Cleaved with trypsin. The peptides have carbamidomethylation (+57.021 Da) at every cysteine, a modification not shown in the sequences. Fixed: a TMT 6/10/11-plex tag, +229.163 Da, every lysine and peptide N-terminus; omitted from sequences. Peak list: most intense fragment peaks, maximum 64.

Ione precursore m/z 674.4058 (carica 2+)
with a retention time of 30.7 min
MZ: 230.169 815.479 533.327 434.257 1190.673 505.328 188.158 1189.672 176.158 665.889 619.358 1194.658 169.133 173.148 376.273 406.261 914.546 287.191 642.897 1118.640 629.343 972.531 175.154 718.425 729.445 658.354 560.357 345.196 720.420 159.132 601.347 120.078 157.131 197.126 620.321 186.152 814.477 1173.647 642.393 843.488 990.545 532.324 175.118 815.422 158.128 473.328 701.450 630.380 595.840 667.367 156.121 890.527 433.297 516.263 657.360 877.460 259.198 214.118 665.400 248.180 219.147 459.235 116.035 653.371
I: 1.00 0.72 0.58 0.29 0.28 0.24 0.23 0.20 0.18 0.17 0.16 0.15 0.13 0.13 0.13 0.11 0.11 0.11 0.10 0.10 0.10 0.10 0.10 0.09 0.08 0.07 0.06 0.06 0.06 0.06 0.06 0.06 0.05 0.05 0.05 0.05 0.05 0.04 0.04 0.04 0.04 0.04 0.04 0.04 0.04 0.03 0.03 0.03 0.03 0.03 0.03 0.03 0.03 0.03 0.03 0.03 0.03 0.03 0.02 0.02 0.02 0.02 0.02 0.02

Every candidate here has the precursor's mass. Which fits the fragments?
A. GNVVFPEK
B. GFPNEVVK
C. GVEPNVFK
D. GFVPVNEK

Candidate D.

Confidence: 99%
Assignments: 376.273 (y1); 619.358 (y3); 718.425 (y4); 815.479 (y5); 914.546 (y6); 287.191 (b1); 434.257 (b2); 533.327 (b3); 630.380 (b4); 729.445 (b5); 843.488 (b6); 972.531 (b7); 601.347 (y3-H2O); 259.198 (a1); 406.261 (a2); 505.328 (a3); 701.450 (a5); 665.400 (prec-H2O++); 665.889 (prec-NH3++); 169.133 (internal VP-CO); 197.126 (internal VP); 214.118 (internal VN); 120.078 (immonium F); 230.169 (cleaved tag)